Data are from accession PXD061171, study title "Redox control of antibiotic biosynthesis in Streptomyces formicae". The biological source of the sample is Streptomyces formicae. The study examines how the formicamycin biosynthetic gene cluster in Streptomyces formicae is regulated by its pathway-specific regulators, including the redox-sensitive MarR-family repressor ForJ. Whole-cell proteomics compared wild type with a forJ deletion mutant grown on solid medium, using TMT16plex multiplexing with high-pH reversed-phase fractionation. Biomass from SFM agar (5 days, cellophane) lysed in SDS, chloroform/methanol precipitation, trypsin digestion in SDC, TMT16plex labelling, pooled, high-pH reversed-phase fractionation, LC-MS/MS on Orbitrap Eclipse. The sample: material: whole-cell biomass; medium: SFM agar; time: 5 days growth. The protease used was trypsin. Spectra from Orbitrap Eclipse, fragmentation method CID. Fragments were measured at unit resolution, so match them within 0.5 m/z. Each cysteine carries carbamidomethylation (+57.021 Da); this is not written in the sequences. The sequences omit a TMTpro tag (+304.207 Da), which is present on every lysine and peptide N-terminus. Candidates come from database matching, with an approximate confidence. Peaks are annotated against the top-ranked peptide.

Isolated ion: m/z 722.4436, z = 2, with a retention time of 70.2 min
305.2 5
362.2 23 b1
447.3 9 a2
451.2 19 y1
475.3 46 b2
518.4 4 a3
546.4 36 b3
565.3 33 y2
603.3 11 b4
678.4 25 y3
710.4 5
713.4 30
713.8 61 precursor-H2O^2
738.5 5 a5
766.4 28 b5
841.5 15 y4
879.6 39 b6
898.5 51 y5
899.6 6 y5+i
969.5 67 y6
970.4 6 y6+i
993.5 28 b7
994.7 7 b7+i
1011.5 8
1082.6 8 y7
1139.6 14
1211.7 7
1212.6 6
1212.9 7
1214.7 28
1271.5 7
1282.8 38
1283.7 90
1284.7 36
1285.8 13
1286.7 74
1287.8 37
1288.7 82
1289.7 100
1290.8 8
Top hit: GIAGYLNK
Assignment confidence: very strong
Mods: only the fixed ones | Theoretical neutral mass: 1442.8742 Da | Bonds covered: 7 of 7 | Protein match: Alpha-amylase (KY5_2222, A0A291Q620) | Location: 207-214 | Taxon: Streptomyces formicae | Precursor neutral mass: 1442.873 Da